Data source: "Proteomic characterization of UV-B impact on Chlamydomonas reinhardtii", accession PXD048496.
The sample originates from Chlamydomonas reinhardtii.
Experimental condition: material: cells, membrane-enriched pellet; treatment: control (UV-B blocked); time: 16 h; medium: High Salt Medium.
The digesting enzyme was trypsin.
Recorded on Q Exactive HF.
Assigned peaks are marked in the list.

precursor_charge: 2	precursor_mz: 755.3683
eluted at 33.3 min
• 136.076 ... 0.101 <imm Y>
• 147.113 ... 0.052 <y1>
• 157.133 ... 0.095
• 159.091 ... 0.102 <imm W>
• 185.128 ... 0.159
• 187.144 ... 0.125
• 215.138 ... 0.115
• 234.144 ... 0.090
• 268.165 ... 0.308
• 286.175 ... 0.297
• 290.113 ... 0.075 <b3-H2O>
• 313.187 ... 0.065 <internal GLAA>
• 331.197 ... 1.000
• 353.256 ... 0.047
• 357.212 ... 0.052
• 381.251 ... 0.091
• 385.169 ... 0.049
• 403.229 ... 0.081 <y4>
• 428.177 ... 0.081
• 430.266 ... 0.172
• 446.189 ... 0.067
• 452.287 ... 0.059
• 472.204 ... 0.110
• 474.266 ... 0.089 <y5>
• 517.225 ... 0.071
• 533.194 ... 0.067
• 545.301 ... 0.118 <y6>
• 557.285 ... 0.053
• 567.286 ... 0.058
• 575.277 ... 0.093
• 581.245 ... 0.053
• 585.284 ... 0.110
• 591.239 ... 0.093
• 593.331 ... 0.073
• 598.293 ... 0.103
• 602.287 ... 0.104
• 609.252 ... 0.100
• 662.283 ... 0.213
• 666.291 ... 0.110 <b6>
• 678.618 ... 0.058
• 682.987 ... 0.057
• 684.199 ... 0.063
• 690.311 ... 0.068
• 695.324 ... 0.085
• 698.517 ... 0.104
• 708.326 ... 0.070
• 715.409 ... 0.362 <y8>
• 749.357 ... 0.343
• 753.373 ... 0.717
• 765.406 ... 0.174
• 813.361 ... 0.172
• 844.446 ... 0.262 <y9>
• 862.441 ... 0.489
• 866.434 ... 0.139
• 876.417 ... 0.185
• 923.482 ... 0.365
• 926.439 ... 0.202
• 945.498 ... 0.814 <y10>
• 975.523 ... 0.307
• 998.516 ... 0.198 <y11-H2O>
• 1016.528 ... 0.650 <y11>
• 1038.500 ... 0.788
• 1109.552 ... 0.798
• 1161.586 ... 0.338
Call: GSYWATEGLAANAAK (99%)
PTMs: none
Monoisotopic mass: 1508.7260 Da
Mass error: -2.6 ppm
Share of listed intensity explained: 24%
Backbone bonds with an ion: 8 of 14
Species: Chlamydomonas reinhardtii
Observed mass: 1508.722 Da
Residues the ladder does not order: G1-W4, G8-L9, N12-A14